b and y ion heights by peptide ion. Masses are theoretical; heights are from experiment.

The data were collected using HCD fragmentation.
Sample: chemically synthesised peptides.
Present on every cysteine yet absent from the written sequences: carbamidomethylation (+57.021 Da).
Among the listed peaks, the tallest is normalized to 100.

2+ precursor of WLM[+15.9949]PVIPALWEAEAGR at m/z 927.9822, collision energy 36
175.119 ... 5% "y1"
232.140 ... 2% "y2"
300.171 ... 23% "b2"
303.178 ... 12% "y3"
432.220 ... 2% "y4"
447.206 ... 18% "b3"
503.257 ... 15% "y5"
632.300 ... 5% "y6"
643.327 ... 4% "b5"
818.379 ... 7% "y7"
931.463 ... 5% "y8"
1002.500 ... 4% "y9"
1099.553 ... 100% "y10"
1212.637 ... 19% "y11"
1311.706 ... 6% "y12"
1408.758 ... 59% "y13"

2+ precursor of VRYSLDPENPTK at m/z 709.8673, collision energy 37
147.113 ... 9% "y1"
248.160 ... 11% "y2"
256.177 ... 4% "b2"
345.213 ... 25% "y3"
367.695 ... 1% "b6++"
416.222 ... 1% "b7++"
459.256 ... 5% "y4"
506.272 ... 2% "b4"
619.356 ... 3% "b5"
685.352 ... 10% "y6"
734.383 ... 100% "b6"
831.436 ... 2% "b7"
960.479 ... 17% "b8"
1074.521 ... 20% "b9"

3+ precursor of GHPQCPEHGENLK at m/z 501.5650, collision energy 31
147.113 ... 7% "y1"
195.088 ... 92% "b2"
260.197 ... 1% "y2"
349.185 ... 5% "y6++"
374.240 ... 3% "y3"
462.233 ... 4% "y8++"
542.248 ... 7% "y9++"
560.304 ... 10% "y5"
580.230 ... 4% "b5"
606.277 ... 3% "y10++"
622.249 ... 6% "b11++"
654.804 ... 100% "y11++"
678.791 ... 1% "b12++"
697.363 ... 10% "y6"
806.325 ... 3% "b7"
826.405 ... 1% "y7"
923.458 ... 24% "y8"
1083.489 ... 19% "y9"

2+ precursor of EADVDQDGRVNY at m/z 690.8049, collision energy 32
182.081 ... 53% "y1"
201.087 ... 11% "b2"
296.124 ... 64% "y2"
316.114 ... 26% "b3"
395.193 ... 3% "y3"
493.712 ... 10% "b9++"
608.315 ... 33% "y5"
626.284 ... 7% "y11++"
723.342 ... 23% "y6"
851.401 ... 27% "y7"
966.428 ... 67% "y8"
986.417 ... 100% "b9"
1065.496 ... 14% "y9"
1085.486 ... 61% "b10"
1180.523 ... 12% "y10"
1199.529 ... 11% "b11"

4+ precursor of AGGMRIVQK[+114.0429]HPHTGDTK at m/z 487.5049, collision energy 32
129.066 ... 19% "b2"
147.113 ... 19% "y1"
186.087 ... 1% "b3"
237.118 ... 2% "b5++"
248.160 ... 97% "y2"
378.188 ... 15% "y7++"
420.209 ... 4% "y4"
446.717 ... 2% "y8++"
473.229 ... 7% "b5"
521.257 ... 13% "y5"
544.297 ... 7% "y13+++"
567.286 ... 19% "b15+++"
567.786 ... 3% "y9++"
586.313 ... 9% "b6"
587.977 ... 5% "y14+++"
596.822 ... 6% "b10++"
600.969 ... 7% "b16+++"
606.985 ... 47% "y15+++"
625.992 ... 100% "y16+++"
658.315 ... 6% "y6"
681.350 ... 3% "y11++"
685.381 ... 10% "b7"
755.368 ... 38% "y7"
813.440 ... 3% "b8"
892.427 ... 3% "y8"

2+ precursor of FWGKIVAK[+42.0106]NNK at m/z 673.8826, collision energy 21
147.113 ... 8% "y1"
261.156 ... 8% "y2"
334.155 ... 63% "b2"
375.199 ... 22% "y3"
391.176 ... 19% "b3"
507.309 ... 100% "y9++"
519.271 ... 28% "b4"
545.304 ... 21% "y4"
600.348 ... 41% "y10++"
600.830 ... 8% "b10++"
616.341 ... 47% "y5"
632.355 ... 41% "b5"
715.410 ... 72% "y6"
731.424 ... 49% "b6"
802.461 ... 17% "b7"
828.494 ... 85% "y7"
956.589 ... 6% "y8"
972.567 ... 27% "b8"
1013.610 ... 96% "y9"
1086.609 ... 6% "b9"

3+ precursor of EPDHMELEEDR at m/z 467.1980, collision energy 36
175.119 ... 96% "y1"
290.146 ... 69% "y2"
419.188 ... 87% "y3"
548.231 ... 100% "y4"
610.229 ... 2% "b5"
661.315 ... 35% "y5"
790.358 ... 9% "y6"
921.398 ... 6% "y7"

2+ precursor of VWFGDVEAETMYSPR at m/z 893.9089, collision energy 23
272.172 ... 25% "y2"
286.155 ... 100% "b2"
359.204 ... 50% "y3"
433.223 ... 17% "b3"
490.245 ... 8% "b4"
522.267 ... 21% "y4"
605.272 ... 12% "b5"
653.308 ... 12% "y5"
704.340 ... 25% "b6"
751.335 ... 58% "y13++"
754.355 ... 29% "y6"
833.383 ... 17% "b7"
844.375 ... 21% "y14++"
883.398 ... 29% "y7"
904.420 ... 12% "b8"
954.435 ... 46% "y8"
1033.463 ... 8% "b9"
1083.478 ... 67% "y9"
1134.510 ... 4% "b10"
1182.546 ... 21% "y10"
1297.573 ... 12% "y11"
1354.594 ... 38% "y12"
1428.614 ... 8% "b12"
1501.663 ... 42% "y13"

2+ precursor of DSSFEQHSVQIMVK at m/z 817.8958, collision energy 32
147.113 ... 89% "y1"
203.066 ... 16% "b2"
246.181 ... 78% "y2"
290.098 ... 22% "b3"
377.222 ... 74% "y3"
437.167 ... 11% "b4"
471.265 ... 8% "y8++"
490.306 ... 28% "y4"
509.217 ... 7% "b9++"
566.209 ... 16% "b5"
573.247 ... 37% "b10++"
599.816 ... 9% "y10++"
618.364 ... 26% "y5"
629.789 ... 13% "b11++"
673.350 ... 17% "y11++"
694.268 ... 7% "b6"
716.866 ... 16% "y12++"
717.433 ... 15% "y6"
760.382 ... 18% "y13++"
804.465 ... 60% "y7"
831.327 ... 37% "b7"
918.359 ... 31% "b8"
941.524 ... 68% "y8"
1017.427 ... 36% "b9"
1069.582 ... 24% "y9"
1145.486 ... 100% "b10"
1198.625 ... 20% "y10"
1258.570 ... 64% "b11"
1345.693 ... 4% "y11"
1389.610 ... 33% "b12"
1488.679 ... 9% "b13"

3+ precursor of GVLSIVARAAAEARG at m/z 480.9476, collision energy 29
157.097 ... 11% "b2"
270.181 ... 4% "b3"
303.178 ... 7% "y3"
357.213 ... 3% "b4"
401.220 ... 1% "y8++"
432.220 ... 1% "y4"
436.738 ... 9% "y9++"
486.273 ... 32% "y10++"
503.257 ... 3% "y5"
542.815 ... 33% "y11++"
574.294 ... 2% "y6"
586.331 ... 100% "y12++"
642.873 ... 86% "y13++"
645.331 ... 2% "y7"

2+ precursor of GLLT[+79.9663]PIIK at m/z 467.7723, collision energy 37
147.113 ... 33% "y1"
171.113 ... 30% "b2"
235.670 ... 2% "y4++"
260.197 ... 59% "y2"
284.197 ... 2% "b3"
373.281 ... 10% "y3"
382.720 ... 2% "y6++"
470.334 ... 100% "y4"
651.348 ... 3% "y5"
764.432 ... 13% "y6"

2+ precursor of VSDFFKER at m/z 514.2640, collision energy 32
175.119 ... 42% "y1"
187.108 ... 17% "b2"
290.166 ... 5% "y4++"
302.135 ... 19% "b3"
304.162 ... 12% "y2"
363.700 ... 37% "y5++"
421.214 ... 33% "y6++"
432.257 ... 37% "y3"
464.730 ... 100% "y7++"
579.325 ... 70% "y4"
726.393 ... 65% "y5"
841.420 ... 78% "y6"
928.452 ... 98% "y7"

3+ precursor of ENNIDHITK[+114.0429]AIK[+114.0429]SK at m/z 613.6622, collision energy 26
147.113 ... 6% "y1"
234.145 ... 26% "y2"
244.093 ... 15% "b2"
358.136 ... 15% "b3"
451.775 ... 29% "y6++"
476.283 ... 70% "y3"
502.298 ... 30% "y7++"
558.840 ... 3% "y8++"
589.367 ... 66% "y4"
590.291 ... 6% "b9++"
625.810 ... 9% "b10++"
627.370 ... 21% "y9++"
660.404 ... 83% "y5"
682.352 ... 5% "b11++"
684.883 ... 100% "y10++"
723.306 ... 5% "b6"
741.425 ... 51% "y11++"
798.447 ... 89% "y12++"
803.421 ... 8% "b12++"
836.390 ... 4% "b7"
846.937 ... 11% "b13++"
855.468 ... 18% "y13++"
937.437 ... 11% "b8"
1003.589 ... 14% "y7"

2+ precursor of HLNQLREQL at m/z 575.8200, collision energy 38
132.102 ... 2% "y1"
251.150 ... 40% "b2"
260.160 ... 1% "y2"
365.193 ... 2% "b3"
381.722 ... 2% "b6++"
446.243 ... 1% "b7++"
493.252 ... 5% "b4"
510.273 ... 4% "b8++"
545.304 ... 8% "y4"
606.336 ... 2% "b5"
658.388 ... 9% "y5"
786.447 ... 13% "y6"
900.490 ... 100% "y7"
1013.574 ... 56% "y8"